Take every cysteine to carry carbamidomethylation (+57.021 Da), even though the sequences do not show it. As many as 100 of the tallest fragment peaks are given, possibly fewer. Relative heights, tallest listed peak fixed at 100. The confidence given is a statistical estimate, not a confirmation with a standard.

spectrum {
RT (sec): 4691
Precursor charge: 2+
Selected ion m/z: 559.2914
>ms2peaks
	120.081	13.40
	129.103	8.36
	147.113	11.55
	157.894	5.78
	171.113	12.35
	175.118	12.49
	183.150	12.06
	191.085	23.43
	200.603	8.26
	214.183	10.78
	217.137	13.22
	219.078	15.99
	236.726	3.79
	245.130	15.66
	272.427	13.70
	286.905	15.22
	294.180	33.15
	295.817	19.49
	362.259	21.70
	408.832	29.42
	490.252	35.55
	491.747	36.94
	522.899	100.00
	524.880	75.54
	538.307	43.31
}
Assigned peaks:
147.11 → y(1)
294.18 → y(2)
538.31 → y(4)
219.08 → b(2)
129.10 → y(1)-H2O
191.09 → a(2)
120.08 → imm(F)
Best candidate: M(ox)ATFLPFFK (0.99)
Formula: C56H80N10O12S | Explained intensity: 25% | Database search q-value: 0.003 | Neutral mass: 1116.568 Da | Residues whose order the peaks leave open: M1-A2, T3-L5, P6-F7

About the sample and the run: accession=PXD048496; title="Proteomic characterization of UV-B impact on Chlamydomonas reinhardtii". This one is from Chlamydomonas reinhardtii. Sample details: material: cells, membrane-enriched pellet; treatment: UV-B; time: 16 h; medium: High Salt Medium. Enzyme used for proteolysis: trypsin. The peptides were measured on Q Exactive HF.